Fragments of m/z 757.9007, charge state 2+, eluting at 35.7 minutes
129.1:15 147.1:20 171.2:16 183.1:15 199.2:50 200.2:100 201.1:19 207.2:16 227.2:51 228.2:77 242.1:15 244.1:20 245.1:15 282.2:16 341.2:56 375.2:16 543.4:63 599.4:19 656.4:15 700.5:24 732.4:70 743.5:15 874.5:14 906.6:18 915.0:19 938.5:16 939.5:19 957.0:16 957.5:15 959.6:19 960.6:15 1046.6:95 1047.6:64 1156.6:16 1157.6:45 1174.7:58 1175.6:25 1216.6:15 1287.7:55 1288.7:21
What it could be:
- NLLQGDMSLPEGLK [firm, 99%]
Precursor mass error: +3.8 ppm
Intensity explained: 61%
Backbone bonds with an ion: 8 of 13
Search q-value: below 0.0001
From protein: Uncharacterized protein (Nmar_1402, A9A3N6)
Location: 74-87
Organism: Nitrosopumilus maritimus
Peak labels: y1 147.1 | y5 543.4 | y6 656.4 | y7 743.5 | y8 874.5 | y10 1046.6 | y11 1174.7 | y12 1287.7 | b2 228.2 | b3 341.2 | y1-18 129.1 | y2-18 242.1 | y11-18 1156.6 | y11-17 1157.6 | a2 200.2 | y10 13C 1047.6 | y11 13C 1175.6 | y12 13C 1288.7

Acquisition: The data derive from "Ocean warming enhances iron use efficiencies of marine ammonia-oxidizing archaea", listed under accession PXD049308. Sampled organism(s): Nitrosopumilus maritimus SCM1. Experimental condition: strain: SCM1; material: whole cells; medium: trace metal clean medium with 1 mM ammonia. The proteins underwent trypsin digestion. The peptides were measured on Orbitrap Fusion. MS2 resolution: low (0.5 m/z tolerance).